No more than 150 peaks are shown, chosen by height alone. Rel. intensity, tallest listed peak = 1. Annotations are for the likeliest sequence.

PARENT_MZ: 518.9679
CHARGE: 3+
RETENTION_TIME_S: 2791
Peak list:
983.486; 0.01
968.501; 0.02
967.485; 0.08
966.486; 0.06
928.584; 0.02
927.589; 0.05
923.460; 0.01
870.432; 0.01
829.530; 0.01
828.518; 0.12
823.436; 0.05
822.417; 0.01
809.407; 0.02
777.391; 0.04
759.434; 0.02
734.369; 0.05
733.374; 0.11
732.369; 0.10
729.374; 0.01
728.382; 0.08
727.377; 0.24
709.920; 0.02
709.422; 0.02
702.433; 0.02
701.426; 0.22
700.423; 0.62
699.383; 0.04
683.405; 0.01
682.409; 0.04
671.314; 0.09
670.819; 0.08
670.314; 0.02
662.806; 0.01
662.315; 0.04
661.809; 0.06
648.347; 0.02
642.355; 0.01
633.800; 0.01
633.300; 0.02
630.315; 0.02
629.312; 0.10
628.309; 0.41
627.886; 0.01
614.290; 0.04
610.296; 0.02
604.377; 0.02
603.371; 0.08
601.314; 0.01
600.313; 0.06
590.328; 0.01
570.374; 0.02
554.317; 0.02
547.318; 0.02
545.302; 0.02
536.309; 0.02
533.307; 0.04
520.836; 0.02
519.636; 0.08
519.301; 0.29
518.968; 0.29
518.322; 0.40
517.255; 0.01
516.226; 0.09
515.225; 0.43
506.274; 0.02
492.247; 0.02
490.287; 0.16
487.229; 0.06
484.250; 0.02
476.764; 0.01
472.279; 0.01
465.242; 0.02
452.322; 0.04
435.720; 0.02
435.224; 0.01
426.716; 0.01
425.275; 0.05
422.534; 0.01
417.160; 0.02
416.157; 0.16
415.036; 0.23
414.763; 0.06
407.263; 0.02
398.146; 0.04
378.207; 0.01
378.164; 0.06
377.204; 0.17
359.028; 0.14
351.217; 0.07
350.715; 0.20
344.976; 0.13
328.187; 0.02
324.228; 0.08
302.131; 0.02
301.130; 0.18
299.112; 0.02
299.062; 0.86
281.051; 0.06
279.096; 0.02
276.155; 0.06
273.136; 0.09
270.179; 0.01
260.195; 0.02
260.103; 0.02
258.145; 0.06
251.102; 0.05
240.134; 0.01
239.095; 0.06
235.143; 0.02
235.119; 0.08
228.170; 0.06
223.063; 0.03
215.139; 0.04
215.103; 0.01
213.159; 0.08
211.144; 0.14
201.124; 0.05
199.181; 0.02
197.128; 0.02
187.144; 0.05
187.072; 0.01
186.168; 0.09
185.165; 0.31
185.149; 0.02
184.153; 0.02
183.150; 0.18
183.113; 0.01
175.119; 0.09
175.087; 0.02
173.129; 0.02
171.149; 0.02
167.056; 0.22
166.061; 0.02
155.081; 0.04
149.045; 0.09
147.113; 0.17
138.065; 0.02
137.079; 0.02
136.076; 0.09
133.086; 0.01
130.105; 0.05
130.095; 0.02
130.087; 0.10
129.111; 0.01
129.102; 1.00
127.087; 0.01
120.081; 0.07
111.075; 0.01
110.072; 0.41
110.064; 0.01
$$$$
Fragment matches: 110.072 imm(H), 111.075 imm(H) isotope, 129.102 y1-H2O, 130.087 y1-NH3, 136.076 imm(Y), 137.079 imm(Y) isotope, 147.113 y1, 183.150 int. PI-CO, 184.153 int. PI-CO isotope, 185.165 int. VI-CO, 186.168 int. VI-CO isotope, 187.144 int. IT-CO, 197.128 int. IT-H2O, 211.144 int. PI, 213.159 int. VI, 215.103 int. DV, 215.139 int. IT, 228.170 int. VK, 251.102 int. YD-CO, 258.145 y2-H2O, 273.136 a2, 276.155 y2, 279.096 int. YD, 301.130 b2, 302.131 b2 isotope, 324.228 int. PII, 328.187 int. DVI, 350.715 y6++, 351.217 y6++ isotope, 377.204 y3, 378.164 int. YDV, 378.207 y3 isotope, 398.146 b3-H2O, 414.763 y7++, 416.157 b3, 417.160 b3 isotope, 425.275 int. PIIT, 452.322 int. KPII, 472.279 y4-H2O, 476.764 b8++, 487.229 a4, 490.287 y4, 515.225 b4, 516.226 b4 isotope, 518.968 precursor+++, 519.301 precursor+++ isotope, 519.636 precursor+++ 2nd isotope, 520.836 y9++, 533.307 b9++, 554.317 int. PIITE, 570.374 y10++, 600.313 a5, 601.314 a5 isotope, 603.371 y5, 604.377 y5 isotope, 610.296 b5-H2O, 627.886 y11++, 628.309 b5, 629.312 b5 isotope, 630.315 b5 2nd isotope, 682.409 y6-H2O, 699.383 a6, 700.423 y6, 701.426 y6 isotope, 702.433 y6 2nd isotope, 709.422 y12++, 709.920 y12++ isotope, 727.377 b6, 728.382 b6 isotope, 828.518 y7, 927.589 y8, 928.584 y8 isotope
Peptide matches:
1) HYDVIVKPIITEK	99%
Modified residues: none
Calculated monoisotopic mass: 1553.8817 Da
Protein's organism: Paracoccus denitrificans

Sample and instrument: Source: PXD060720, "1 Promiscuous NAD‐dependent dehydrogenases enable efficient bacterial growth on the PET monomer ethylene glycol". The sample was obtained from Paracoccus denitrificans SD1. The sample: material: cells. The digestion used trypsin. Instrument: Orbitrap Exploris 480, HCD.